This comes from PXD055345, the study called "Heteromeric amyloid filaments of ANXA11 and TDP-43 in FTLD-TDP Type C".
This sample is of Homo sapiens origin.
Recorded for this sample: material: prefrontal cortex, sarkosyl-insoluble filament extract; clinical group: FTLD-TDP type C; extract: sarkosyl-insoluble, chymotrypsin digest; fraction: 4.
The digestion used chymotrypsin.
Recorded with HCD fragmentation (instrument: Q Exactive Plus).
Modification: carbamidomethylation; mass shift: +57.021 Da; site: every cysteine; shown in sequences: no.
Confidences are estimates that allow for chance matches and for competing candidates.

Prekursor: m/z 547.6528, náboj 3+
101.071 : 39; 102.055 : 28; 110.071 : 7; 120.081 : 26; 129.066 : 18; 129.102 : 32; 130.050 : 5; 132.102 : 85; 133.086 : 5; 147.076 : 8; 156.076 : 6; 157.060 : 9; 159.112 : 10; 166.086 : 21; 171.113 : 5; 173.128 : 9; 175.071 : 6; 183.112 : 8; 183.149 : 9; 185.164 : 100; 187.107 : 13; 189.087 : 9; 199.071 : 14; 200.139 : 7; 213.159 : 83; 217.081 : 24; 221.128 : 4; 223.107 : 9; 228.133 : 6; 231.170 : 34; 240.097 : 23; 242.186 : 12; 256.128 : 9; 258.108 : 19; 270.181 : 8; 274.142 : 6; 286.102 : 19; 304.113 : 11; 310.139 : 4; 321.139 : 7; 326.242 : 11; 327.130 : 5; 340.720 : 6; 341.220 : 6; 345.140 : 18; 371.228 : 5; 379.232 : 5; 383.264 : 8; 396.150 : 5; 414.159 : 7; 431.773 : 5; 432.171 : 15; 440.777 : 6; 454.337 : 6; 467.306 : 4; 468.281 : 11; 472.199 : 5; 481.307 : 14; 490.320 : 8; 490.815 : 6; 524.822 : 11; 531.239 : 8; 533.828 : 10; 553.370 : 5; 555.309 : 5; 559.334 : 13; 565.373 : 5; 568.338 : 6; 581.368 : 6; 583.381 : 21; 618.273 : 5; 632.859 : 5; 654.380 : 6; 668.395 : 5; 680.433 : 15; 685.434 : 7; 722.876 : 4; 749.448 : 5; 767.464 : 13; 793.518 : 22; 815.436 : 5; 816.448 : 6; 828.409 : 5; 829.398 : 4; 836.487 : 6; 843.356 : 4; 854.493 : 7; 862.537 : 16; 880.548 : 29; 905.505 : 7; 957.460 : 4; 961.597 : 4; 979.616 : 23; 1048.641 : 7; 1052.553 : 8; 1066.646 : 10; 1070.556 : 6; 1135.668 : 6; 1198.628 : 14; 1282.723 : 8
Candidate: IVLKEPISVSSEQVL (confidence 99%)
Molecular formula: C74H129N17O24; Calculated monoisotopic mass: 1639.9396 Da; Precursor mass error: -1.9 ppm; Bonds covered: 12 of 14; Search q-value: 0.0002; From protein: Carbonic anhydrase 2 (CA2, P00918)
Peak labels: 101.071 [imm Q]; 102.055 [imm E]; 132.102 [y(1)]; 147.076 [int(SS-CO)]; 157.060 [int(SS-H2O)]; 159.112 [int(SV-CO)]; 175.071 [int(SS)]; 185.164 [a(2)]; 187.107 [int(SV)]; 189.087 [int(SE-CO)]; 199.071 [int(SE-H2O)]; 200.139 [int(QV-CO)]; 213.159 [b(2)]; 217.081 [int(SE)]; 228.133 [int(QV)]; 231.170 [y(2)]; 240.097 [int(EQ-H2O)]; 242.186 [int(LK)]; 256.128 [int(SVS-H2O)]; 258.108 [int(EQ)]; 274.142 [int(SVS)]; 286.102 [int(SSE-H2O)]; 304.113 [int(SSE)]; 326.242 [b(3)]; 327.130 [int(SEQ-H2O)]; 340.720 [b(6)^2+]; 341.220 [y(3)-H2O]; 345.140 [int(SEQ)]; 371.228 [int(LKE)]; 431.773 [b(8)-H2O^2+]; 432.171 [int(SSEQ)]; 440.777 [b(8)^2+]; 454.337 [b(4)]; 468.281 [int(LKEP)]; 481.307 [b(9)-H2O^2+]; 524.822 [b(10)-H2O^2+]; 533.828 [b(10)^2+]; 565.373 [b(5)-H2O]; 568.338 [b(11)-H2O^2+]; 583.381 [b(5)]; 632.859 [b(12)-H2O^2+]; 680.433 [b(6)]; 793.518 [b(7)]; 862.537 [b(8)-H2O]; 880.548 [b(8)]; 979.616 [b(9)]; 1048.641 [b(10)-H2O]; 1066.646 [b(10)]; 1135.668 [b(11)-H2O]; 1282.723 [b(12)]